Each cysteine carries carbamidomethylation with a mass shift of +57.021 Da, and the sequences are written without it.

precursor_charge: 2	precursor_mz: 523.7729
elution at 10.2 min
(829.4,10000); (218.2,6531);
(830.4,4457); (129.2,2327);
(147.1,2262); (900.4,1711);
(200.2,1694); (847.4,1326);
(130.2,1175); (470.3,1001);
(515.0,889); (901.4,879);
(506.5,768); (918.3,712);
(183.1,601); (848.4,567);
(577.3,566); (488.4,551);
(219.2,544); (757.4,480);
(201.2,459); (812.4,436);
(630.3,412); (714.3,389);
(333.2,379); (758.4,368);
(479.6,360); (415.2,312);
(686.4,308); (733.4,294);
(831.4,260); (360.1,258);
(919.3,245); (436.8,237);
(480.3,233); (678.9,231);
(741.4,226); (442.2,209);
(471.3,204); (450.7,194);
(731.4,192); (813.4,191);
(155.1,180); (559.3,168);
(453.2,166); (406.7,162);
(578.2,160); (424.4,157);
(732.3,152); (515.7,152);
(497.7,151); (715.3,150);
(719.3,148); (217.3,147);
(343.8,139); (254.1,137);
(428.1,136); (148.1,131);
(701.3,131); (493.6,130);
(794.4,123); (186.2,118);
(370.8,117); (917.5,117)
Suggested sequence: AQNRPFDAK
Est. probability: 0.99
Runners-up: none in contention
Modified residues: none
Molecular formula: C45H71N15O14
Monoisotopic mass: 1045.5305 Da
Explained intensity: 78%
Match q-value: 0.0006
Protein: Myosin-2 (MYH2, Q9UKX2)
Termini: one end was not made by the enzyme
Stretches of unproven order: none
Peaks accounted for: 829.4 b7; 218.2 y2; 830.4 b7 isotope; 129.2 y1-H2O; 147.1 y1; 900.4 b8; 200.2 b2 or y2-H2O; 847.4 y7; 470.3 b4; 515.0 parent-H2O 2+; 901.4 b8 isotope; 183.1 b2-NH3; 848.4 y7 isotope; 577.3 y5; 488.4 y8 2+; 812.4 b7-NH3; 714.3 b6; 333.2 y3; 686.4 a6; 733.4 y6; 480.3 y4; 471.3 b4 isotope; 813.4 b7-NH3 isotope; 578.2 y5 isotope

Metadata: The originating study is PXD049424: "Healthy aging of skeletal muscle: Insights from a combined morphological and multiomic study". Organism: Homo sapiens. The proteins had been digested by trypsin. MS instrument: Orbitrap Fusion Lumos | fragmentation: HCD. MS2 resolution: low (0.5 m/z tolerance).